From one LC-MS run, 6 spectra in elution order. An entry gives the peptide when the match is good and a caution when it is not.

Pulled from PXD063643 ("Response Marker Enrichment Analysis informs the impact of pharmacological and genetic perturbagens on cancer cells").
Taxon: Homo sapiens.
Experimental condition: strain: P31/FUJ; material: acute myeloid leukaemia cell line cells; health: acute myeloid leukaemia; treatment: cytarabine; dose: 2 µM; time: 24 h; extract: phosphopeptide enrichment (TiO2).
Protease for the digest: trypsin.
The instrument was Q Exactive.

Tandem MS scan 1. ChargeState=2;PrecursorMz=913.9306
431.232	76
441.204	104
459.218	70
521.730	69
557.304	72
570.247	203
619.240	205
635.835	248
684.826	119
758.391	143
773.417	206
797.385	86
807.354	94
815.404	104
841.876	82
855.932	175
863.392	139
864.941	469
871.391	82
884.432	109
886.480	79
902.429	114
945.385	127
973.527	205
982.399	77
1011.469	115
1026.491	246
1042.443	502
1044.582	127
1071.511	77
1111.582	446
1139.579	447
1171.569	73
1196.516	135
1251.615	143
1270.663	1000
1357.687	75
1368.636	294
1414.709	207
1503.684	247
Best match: GGVTGSPEASISGS[Phospho]KGDLK
Probability correct: 60%
Other contenders: GGVTGSPEASIS[Phospho]GSKGDLK (30%)
The site of the modification is ambiguous.
Fragment annotation for the leading candidate:
| m/z | ion |
|---|---|
| 871.391 | y8 |
| 1071.511 | y10 |
| 1368.636 | y13 |
| 684.826 | y13(2+) |
| 459.218 | b6 |
| 773.417 | y8-H3PO4 |
| 973.527 | y10-H3PO4 |
| 1270.663 | y13-H3PO4 |
| 635.835 | y13-H3PO4(2+) |
| 1357.687 | y14-H3PO4 |
| 1414.709 | y15-H3PO4 |
| 758.391 | y16-H3PO4(2+) |
| 441.204 | b6-H2O |
| 864.941 | parent-H3PO4(2+) |

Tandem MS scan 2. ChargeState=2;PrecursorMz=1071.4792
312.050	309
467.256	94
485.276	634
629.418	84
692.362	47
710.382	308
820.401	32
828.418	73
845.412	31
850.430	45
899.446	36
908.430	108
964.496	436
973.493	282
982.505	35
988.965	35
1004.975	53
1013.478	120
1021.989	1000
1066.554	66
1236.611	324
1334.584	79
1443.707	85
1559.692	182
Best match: LDTGPQSLSGKS[Phospho]T[Phospho]PQPPSGK
Probability correct: 25%
Other contenders: LDTGPQS[Phospho]LSGKST[Phospho]PQPPSGK (10%); LDT[Phospho]GPQSLSGKST[Phospho]PQPPSGK (10%); LDTGPQSLS[Phospho]GKST[Phospho]PQPPSGK (10%)
The site of the modification is ambiguous.
Fragment annotation for the leading candidate:
| m/z | ion |
|---|---|
| 485.276 | y5 |
| 710.382 | y7 |
| 899.446 | b9 |
| 467.256 | y5-H2O |
| 692.362 | y7-H2O |
| 908.430 | y18-H3PO4(2+) |
| 1066.554 | b11-H2O |
| 1334.584 | b13-H3PO4 |
| 1559.692 | b15-H3PO4 |

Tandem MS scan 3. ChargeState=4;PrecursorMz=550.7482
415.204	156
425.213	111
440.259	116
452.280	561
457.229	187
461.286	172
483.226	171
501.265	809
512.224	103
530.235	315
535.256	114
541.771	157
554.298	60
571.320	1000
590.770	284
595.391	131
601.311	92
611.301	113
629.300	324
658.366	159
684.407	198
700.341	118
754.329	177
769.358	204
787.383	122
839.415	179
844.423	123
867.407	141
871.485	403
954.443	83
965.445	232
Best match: HTFSGVASVESSS[Phospho]GEAFHVGK
Probability correct: 60%
Other contenders: HTFSGVASVES[Phospho]SSGEAFHVGK (15%); HTFSGVASVESS[Phospho]SGEAFHVGK (10%)
The site of the modification is ambiguous.
Fragment annotation for the leading candidate:
| m/z | ion |
|---|---|
| 440.259 | y4 |
| 658.366 | y6 |
| 844.423 | y8 |
| 530.235 | b5 |
| 629.300 | b6 |
| 700.341 | b7 |
| 787.383 | b8 |
| 457.229 | y9-H3PO4(2+) |
| 512.224 | b5-H2O |
| 611.301 | b6-H2O |
| 769.358 | b8-H2O |
| 601.311 | a6 |

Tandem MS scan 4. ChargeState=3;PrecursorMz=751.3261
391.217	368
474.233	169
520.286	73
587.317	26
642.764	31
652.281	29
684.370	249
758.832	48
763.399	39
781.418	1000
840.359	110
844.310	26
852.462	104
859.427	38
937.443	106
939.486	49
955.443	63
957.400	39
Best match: S[Phospho]PT[Phospho]PPSSAGLGSNSAPPIPDSR
Probability correct: 30%
Other contenders: S[Phospho]PTPPS[Phospho]SAGLGSNSAPPIPDSR (10%); S[Phospho]PTPPSS[Phospho]AGLGSNSAPPIPDSR (10%); S[Phospho]PTPPSSAGLGS[Phospho]NSAPPIPDSR (10%)
The site of the modification is ambiguous.
Fragment annotation for the leading candidate:
| m/z | ion |
|---|---|
| 474.233 | y4 |
| 587.317 | y5 |
| 684.370 | y6 |
| 781.418 | y7 |
| 391.217 | y7(2+) |
| 852.462 | y8 |
| 939.486 | y9 |
| 763.399 | y16(2+) |
| 957.400 | b10-H3PO4 |

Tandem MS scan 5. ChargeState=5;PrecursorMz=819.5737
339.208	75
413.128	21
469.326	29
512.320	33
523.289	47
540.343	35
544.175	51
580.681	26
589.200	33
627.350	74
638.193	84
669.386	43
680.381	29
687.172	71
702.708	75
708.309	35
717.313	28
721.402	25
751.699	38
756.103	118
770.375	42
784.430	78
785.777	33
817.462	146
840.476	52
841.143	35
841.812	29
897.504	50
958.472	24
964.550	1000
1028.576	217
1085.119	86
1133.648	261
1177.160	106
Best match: QADIIKDLAKTNELDFWY[Phospho]PGAT[Phospho]HHVAANM[Oxidation]MVDFR
Probability correct: 15%
Other contenders: QADIIKDLAKT[Phospho]NELDFWYPGAT[Phospho]HHVAANM[Oxidation]MVDFR (10%); QADIIKDLAKT[Phospho]NELDFWY[Phospho]PGATHHVAANM[Oxidation]MVDFR (10%); QADIIKDLAKT[Phospho]NELDFWY[Phospho]PGATHHVAANMM[Oxidation]VDFR (10%)
The site of the modification is ambiguous.
Fragment annotation for the leading candidate:
| m/z | ion |
|---|---|
| 669.386 | b6 |
| 784.430 | b7 |
| 897.504 | b8 |
| 523.289 | b5-H2O |

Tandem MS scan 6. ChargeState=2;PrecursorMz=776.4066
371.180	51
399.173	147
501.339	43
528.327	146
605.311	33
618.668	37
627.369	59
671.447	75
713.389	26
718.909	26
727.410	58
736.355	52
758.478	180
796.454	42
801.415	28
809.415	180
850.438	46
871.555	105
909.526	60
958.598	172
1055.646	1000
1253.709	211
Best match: TVS[Phospho]EPSLSGLLQIK
Probability correct: 95%
Other contenders: T[Phospho]VSEPSLSGLLQIK (5%)
The site of the modification is ambiguous.
Intensity explained: 72%; Cleavages seen: 6 of 13
Fragment annotation for the leading candidate:
| m/z | ion |
|---|---|
| 501.339 | y4 |
| 671.447 | y6 |
| 758.478 | y7 |
| 871.555 | y8 |
| 958.598 | y9 |
| 1055.646 | y10 |
| 528.327 | y10(2+) |
| 1253.709 | y12-H3PO4 |
| 727.410 | parent-H3PO4(2+) |